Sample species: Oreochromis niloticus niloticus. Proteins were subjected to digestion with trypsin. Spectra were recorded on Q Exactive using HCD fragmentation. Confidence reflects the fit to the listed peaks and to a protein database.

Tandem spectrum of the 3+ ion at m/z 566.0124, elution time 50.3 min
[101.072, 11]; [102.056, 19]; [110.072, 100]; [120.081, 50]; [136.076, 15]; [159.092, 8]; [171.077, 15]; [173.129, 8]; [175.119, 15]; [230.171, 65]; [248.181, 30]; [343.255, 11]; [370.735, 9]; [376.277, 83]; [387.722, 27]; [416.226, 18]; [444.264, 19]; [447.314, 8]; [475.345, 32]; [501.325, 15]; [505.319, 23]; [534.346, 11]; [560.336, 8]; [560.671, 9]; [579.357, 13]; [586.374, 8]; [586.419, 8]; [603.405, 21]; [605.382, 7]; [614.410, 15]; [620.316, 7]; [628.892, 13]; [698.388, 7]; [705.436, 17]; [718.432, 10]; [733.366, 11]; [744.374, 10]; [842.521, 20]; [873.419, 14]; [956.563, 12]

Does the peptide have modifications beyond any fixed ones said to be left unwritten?
The answer is yes: a TMT 6/10/11-plex tag on the N-terminus and a TMT 6/10/11-plex tag on K11.

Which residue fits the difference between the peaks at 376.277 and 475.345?
Gap: 99.068 | Match: valine (V) | Residue mass: 99.068

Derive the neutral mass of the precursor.
Result 1695.015 Da; calc: (m/z − 1.00728) × 3.

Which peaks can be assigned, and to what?
imm H 110.072
y1+ 376.277
whole tag 230.171
y2+ 475.345
y3+ 603.405
b6+ 842.521
b4+ 614.410
b3+ 501.325
b7+ 956.563
b1+ 343.255
imm Q 101.072
prec-NH3+++ isotope 560.671
y4++ 370.735
y3-NH3+ 586.374
a4+ 586.419
prec-NH3+++ 560.336

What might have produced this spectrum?
[TMT6plex]-LASIIDNHQVK[TMT6plex]
P(correct): 99%

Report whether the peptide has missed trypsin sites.
There are none.

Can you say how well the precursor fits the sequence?
We calculate m/z 566.0101, so the error is +4.0 ppm.